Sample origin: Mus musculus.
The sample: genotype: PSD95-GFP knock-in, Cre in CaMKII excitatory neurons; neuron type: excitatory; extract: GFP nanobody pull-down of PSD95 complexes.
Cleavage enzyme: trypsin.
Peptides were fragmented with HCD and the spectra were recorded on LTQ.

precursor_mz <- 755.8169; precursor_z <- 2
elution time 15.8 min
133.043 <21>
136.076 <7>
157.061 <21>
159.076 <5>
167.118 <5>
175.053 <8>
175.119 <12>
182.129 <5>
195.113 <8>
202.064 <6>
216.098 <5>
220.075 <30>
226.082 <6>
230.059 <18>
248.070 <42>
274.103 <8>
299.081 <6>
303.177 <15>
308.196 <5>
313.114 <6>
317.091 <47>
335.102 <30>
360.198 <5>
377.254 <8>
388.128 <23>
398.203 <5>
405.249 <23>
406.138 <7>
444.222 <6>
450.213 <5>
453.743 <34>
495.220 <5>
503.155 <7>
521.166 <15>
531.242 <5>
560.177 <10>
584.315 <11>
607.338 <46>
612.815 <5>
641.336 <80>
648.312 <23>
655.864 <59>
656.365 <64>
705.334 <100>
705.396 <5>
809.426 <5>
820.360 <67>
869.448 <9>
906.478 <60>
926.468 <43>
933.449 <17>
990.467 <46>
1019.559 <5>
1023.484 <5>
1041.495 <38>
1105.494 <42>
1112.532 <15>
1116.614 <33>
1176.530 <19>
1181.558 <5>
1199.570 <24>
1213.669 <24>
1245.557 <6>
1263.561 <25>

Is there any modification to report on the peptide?
Yes, the peptide bears carbamidomethylation on C1 and oxidation on M12.

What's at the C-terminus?
The residue is arginine (R).

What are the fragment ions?
ion	m/z
y1	175.119
y3	303.177
y4	450.213
y6	648.312
y7	705.334
y8	820.360
y9	933.449
y10	990.467
y11	1105.494
y12	1176.530
y13	1263.561
b2	248.070
b3	335.102
b4	406.138
b5	521.166
y6-CH4SO	584.315
y7-CH4SO	641.336
y9-CH4SO	869.448
y10-CH4SO	926.468
y11-CH4SO	1041.495
y12-CH4SO	1112.532
y13-CH4SO	1199.570
y13-H2O	1245.557
b2-H2O	230.059
b3-H2O	317.091
b4-H2O	388.128
b5-H2O	503.155
b6-H2O	560.177
a1	133.043
a2	220.075
SA internal	159.076
SAD internal	274.103

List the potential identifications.
C[+57.0215]SSADGLDGPTM[+15.9949]GAR, 99%